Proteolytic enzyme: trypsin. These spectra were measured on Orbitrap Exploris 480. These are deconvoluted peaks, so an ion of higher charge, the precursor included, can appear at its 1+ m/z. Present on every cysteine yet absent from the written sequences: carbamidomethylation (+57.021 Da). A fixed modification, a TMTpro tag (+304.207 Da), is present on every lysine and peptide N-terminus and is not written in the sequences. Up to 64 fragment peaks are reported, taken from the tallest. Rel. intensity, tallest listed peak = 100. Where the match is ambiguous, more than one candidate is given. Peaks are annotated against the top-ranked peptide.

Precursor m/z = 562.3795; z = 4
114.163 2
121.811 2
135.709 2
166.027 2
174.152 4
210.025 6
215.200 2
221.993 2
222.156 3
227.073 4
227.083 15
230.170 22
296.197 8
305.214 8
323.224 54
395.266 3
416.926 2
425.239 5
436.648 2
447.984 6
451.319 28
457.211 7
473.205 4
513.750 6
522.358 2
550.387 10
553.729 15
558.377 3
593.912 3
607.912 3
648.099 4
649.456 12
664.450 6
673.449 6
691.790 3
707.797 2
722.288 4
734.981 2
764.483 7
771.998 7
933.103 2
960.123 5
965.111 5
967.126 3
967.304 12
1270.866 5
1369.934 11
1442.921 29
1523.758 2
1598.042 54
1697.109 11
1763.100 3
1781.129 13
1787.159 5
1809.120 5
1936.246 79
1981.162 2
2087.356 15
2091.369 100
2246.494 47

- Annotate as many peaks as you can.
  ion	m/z
b6	1598.042
p	2246.494
y1	451.319
y3	649.456
b4	1369.934
b7	1697.109
y2	550.387
tag ion	305.214
y4	764.483
b3	1270.866

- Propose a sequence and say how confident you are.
  KKTVLDVVK
How sure: 99%

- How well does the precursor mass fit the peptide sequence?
  m/z (calc) = 562.3793; error = +0.4 ppm.

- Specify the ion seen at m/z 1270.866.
  m/z 1270.866 is identified as b3, representing the first 3 residues (KKT), charge 1+.